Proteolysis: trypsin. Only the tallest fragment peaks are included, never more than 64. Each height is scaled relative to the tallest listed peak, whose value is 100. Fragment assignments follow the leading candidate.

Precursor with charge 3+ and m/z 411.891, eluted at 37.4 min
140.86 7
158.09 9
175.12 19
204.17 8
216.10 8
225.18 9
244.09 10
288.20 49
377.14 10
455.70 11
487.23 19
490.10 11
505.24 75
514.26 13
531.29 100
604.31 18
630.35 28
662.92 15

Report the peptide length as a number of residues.
Peptide length = 10 residues.

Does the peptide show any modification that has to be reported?
No modifications to list.

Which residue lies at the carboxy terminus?
R = arginine.

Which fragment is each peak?
175.12 → y1
288.20 → y2
531.29 → y4
630.35 → y5
505.24 → b4
604.31 → b5
158.09 → y1-NH3
514.26 → y4-NH3
487.23 → b4-H2O
216.10 → internal-NE-CO
244.09 → internal-NE

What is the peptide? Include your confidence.
KFNDVVNEIR (99%)

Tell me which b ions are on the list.
b4 and b5.

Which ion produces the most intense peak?
m/z 531.29: y4, the last 4 residues (NEIR), charge 1+.